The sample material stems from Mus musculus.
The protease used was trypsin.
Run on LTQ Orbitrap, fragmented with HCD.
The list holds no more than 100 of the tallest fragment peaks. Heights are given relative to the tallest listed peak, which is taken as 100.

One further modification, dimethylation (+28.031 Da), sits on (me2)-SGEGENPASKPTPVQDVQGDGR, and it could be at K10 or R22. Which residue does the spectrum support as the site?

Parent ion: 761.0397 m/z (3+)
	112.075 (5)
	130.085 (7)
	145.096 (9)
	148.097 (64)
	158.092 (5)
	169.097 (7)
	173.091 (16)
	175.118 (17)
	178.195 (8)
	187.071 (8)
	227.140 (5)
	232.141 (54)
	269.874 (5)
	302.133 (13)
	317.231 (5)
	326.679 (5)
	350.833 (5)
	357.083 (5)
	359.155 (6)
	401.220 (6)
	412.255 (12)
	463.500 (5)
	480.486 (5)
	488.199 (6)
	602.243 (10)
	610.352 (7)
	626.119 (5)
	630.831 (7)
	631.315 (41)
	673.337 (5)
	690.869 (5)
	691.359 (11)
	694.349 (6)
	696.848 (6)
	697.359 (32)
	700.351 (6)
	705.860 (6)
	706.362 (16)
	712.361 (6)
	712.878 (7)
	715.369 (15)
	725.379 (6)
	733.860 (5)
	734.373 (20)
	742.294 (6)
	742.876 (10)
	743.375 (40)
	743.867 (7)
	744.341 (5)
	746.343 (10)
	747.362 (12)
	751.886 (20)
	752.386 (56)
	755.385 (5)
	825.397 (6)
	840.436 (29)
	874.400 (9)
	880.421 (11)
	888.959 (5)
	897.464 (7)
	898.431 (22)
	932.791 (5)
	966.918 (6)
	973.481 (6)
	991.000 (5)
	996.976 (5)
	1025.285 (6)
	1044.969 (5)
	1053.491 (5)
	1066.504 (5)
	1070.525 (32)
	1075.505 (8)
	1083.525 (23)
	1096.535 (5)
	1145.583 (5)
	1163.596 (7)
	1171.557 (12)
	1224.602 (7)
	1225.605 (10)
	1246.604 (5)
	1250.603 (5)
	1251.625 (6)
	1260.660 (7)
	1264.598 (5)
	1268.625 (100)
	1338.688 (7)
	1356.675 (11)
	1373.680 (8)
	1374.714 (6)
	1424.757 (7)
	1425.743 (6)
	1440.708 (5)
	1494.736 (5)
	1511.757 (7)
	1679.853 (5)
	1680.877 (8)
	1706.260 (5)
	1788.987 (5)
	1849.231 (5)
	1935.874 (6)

Judged by y2 at 232.141, y6 at 631.315 and y12 at 1268.625, the fit is to K10 and not to R22. The modified site is K10, giving (me2)-SGEGENPASK(me2)PTPVQDVQGDGR.

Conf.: 90%
Interpreted peaks: 175.118 is y1, 232.141 is y2, 631.315 is y6, 746.343 is y7, 874.400 is y8, 973.481 is y9, 1070.525 is y10, 1171.557 is y11, 1268.625 is y12, 1424.757 is y13, 712.878 is y13^2, 1511.757 is y14, 1679.853 is y16, 840.436 is y16^2, 897.464 is y17^2, 1083.525 is y21^2, 173.091 is b2, 302.133 is b3, 359.155 is b4, 488.199 is b5, 602.243 is b6, 158.092 is y1-17, 1053.491 is y10-17, 1250.603 is y12-18, 1494.736 is y14-17, 888.959 is y17-17^2, 145.096 is a2, 412.255 is internal PASK(me2), 610.352 is internal PASK(me2)PT